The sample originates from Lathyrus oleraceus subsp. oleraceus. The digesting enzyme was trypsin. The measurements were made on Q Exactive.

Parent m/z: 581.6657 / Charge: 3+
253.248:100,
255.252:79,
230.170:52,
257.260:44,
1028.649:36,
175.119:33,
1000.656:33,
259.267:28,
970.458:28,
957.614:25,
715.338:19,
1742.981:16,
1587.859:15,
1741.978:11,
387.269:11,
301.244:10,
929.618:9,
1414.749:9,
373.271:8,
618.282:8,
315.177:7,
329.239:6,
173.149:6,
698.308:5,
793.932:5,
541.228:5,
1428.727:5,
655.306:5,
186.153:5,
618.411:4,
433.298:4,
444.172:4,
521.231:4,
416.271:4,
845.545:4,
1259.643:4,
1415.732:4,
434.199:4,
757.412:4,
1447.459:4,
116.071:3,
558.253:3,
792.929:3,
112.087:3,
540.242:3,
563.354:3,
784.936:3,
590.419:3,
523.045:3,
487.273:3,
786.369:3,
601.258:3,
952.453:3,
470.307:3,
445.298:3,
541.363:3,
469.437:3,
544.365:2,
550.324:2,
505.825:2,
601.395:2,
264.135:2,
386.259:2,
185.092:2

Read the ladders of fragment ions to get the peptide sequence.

Precursor record: m/z 581.6657 | charge 3+ | neutral mass 1741.975 Da.

Reading from the C-terminal end, the y series starts at water plus a proton (19.018):
y1 175.119: +156.101 = R
y? 434.199: +259.080 = a gap that may be M + Q (this step gives no order)
y? 521.231: +87.032 = S
y? 618.282: +97.051 = P
y? 715.338: +97.056 = P
y? 786.369: +71.031 = A
y? 970.458: +184.089 = a gap that may be P + S (this step gives no order)
y? 1414.749: +444.291 = a gap that may be K(+229.16) + S (this step gives no order)
The whole peptide (MH+) lies 328.23 above the last y ion, matching V with the terminal +229.16

With a proton (1.007) as the starting point, the b ladder from the N-terminus reads:
b1 329.239: +328.232 = V with the terminal +229.16
b2 416.271: +87.032 = S
b? 957.614: +541.343 = a stretch that the mass alone does not identify
b? 1028.649: +71.035 = A

The complement of y 970.458 lies 357.26 from b 416.271: K(+229.16)

From these steps alone: [+229.1629]-VSK[+229.1629][184.089 Da]APPS[259.080 Da]R.

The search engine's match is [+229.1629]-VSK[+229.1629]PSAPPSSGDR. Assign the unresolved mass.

- PS: calculated 184.085, observed 184.089
- SGD: calculated 259.080, observed 259.080
Whole peptide: calculated 1741.973 Da, measured 1741.975.

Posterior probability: 0.99
Peak identities: 112.087 immonium R-NH3, 175.119 y1, 230.170 tag ion, 301.244 a1, 329.239 b1, 387.269 b3(2+), 416.271 b2, 434.199 y4, 444.172 int(PSSGD), 470.307 b5-H2O(2+), 505.825 b6-H2O(2+), 521.231 y5, 541.228 int(PPSSGD), 563.354 b7(2+), 601.258 y6-NH3, 618.282 y6, 698.308 y7-NH3, 715.338 y7, 784.936 b12(2+), 786.369 y8, 929.618 a5, 952.453 y10-H2O, 957.614 b5, 970.458 y10, 1000.656 a6, 1028.649 b6, 1414.749 y12, 1742.981 parent